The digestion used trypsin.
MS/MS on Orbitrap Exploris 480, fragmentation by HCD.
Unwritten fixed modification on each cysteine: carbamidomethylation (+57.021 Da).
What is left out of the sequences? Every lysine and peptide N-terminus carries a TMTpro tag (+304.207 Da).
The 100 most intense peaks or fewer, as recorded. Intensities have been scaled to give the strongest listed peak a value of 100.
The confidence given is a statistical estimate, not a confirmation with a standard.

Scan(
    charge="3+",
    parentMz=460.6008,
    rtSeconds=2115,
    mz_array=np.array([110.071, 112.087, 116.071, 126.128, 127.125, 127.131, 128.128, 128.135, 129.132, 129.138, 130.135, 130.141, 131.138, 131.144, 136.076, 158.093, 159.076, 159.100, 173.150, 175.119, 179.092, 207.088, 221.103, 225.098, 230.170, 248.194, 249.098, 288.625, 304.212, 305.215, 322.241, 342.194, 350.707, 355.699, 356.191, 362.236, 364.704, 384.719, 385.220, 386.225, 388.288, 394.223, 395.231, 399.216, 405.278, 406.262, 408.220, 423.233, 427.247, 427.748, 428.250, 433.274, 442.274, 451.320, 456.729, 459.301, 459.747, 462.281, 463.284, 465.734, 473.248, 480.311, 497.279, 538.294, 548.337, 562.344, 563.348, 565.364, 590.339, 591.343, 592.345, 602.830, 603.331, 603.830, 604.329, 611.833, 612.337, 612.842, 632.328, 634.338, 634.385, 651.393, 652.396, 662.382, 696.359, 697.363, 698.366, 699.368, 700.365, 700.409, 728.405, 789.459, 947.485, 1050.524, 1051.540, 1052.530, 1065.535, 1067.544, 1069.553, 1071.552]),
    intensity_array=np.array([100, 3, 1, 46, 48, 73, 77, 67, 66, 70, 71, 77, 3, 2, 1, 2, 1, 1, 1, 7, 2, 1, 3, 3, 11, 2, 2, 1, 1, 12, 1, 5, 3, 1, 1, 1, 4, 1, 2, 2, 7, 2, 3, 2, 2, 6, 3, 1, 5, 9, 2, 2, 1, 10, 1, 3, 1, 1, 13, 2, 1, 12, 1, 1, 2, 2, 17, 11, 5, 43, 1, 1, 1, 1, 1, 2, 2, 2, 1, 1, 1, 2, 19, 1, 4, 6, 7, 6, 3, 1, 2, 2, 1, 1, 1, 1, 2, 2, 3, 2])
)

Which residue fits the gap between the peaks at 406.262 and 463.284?
With a residue mass of 57.021, glycine (G) matches the gap of 57.022.

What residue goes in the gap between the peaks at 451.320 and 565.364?
The residue mass of asparagine (N) is 114.043, which matches the gap of 114.044.

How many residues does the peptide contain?
Its length is 7 residues.

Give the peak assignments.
[(110.071, "immonium H"), (126.128, "reporter ion"), (127.125, "reporter ion"), (127.131, "reporter ion"), (128.128, "reporter ion"), (128.135, "reporter ion"), (129.132, "reporter ion"), (129.138, "reporter ion"), (130.135, "reporter ion"), (130.141, "reporter ion"), (131.138, "reporter ion"), (131.144, "reporter ion"), (207.088, "HS-H2O internal"), (225.098, "HS internal"), (305.215, "intact tag"), (355.699, "b4-H2O^2"), (356.191, "b4-NH3^2"), (364.704, "b4^2"), (386.225, "y4-H2O^2"), (395.231, "y4^2"), (399.216, "b5-H2O^2"), (406.262, "b1"), (408.220, "b5^2"), (451.320, "y1"), (456.729, "b6-NH3^2"), (463.284, "b2"), (548.337, "y2-NH3"), (563.348, "a3"), (565.364, "y2"), (591.343, "b3"), (592.345, "b3 M+1"), (634.385, "y3-H2O"), (652.396, "y3"), (700.409, "a4"), (728.405, "b4"), (789.459, "y4")]

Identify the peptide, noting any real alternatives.
TGQHSNK
Match probability: 99%
Competing matches: none close

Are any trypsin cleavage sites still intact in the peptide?
No missed cleavages.

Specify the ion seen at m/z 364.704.
That's b4^2 at m/z 364.704, in other words the first 4 residues (TGQH), charge 2+.

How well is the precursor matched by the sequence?
Since the calculated m/z is 460.6011, the error works out to -0.6 ppm.

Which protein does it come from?
ATPase family AAA domain-containing protein 3A (ATAD3A, Q9NVI7), residues 440 to 446; the same sequence is also encoded elsewhere (other genes: 1).